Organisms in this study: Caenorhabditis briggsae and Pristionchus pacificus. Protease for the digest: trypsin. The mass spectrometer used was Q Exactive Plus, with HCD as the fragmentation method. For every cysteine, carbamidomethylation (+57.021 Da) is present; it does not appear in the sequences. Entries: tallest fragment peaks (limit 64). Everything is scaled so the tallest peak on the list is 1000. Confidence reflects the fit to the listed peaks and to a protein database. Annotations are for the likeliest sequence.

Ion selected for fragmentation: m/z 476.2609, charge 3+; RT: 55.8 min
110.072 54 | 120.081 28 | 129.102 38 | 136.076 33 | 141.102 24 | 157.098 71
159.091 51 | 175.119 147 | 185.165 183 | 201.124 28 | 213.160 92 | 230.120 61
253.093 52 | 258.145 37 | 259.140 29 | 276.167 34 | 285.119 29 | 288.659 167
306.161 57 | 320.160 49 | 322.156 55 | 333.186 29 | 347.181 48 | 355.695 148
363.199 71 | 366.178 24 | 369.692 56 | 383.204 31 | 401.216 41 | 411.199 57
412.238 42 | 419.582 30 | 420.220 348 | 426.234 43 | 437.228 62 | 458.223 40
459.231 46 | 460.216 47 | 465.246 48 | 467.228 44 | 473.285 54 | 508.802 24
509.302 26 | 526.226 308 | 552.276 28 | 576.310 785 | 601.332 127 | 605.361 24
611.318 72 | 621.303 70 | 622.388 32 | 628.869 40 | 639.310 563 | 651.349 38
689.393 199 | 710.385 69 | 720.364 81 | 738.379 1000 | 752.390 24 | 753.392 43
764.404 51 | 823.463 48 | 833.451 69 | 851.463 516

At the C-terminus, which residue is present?
Arginine [R].

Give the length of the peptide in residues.
Its length is 14 residues.

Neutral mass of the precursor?
With 1.00728 as the proton mass, (m/z − 1.00728) × 3 = 1425.761 Da.

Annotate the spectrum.
- 175.119: y1 +R
- 276.167: y2 +T
- 363.199: y3 +S
- 420.220: y4 +G
- 576.310: y6 +VG
- 288.659: y6(2+)
- 689.393: y7 +L
- 411.199: b4
- 526.226: b5 +D
- 639.310: b6 +I
- 320.160: b6(2+)
- 738.379: b7 +V
- 369.692: b7(2+)
- 851.463: b8 +L
- 426.234: b8(2+)
- 259.140: y2-NH3
- 459.231: y5-H2O
- 460.216: y5-NH3
- 230.120: y5-H2O(2+)
- 621.303: b6-H2O
- 720.364: b7-H2O
- 833.451: b8-H2O
- 383.204: a4
- 611.318: a6
- 710.385: a7
- 823.463: a8
- 129.102: VG-CO internal
- 157.098: VG internal
- 185.165: IV-CO internal
- 213.160: IV internal
- 253.093: HD internal
- 366.178: HDI internal
- 465.246: VHDI internal
- 110.072: immonium H

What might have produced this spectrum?
SSVHDIVLVGGSTR [99%]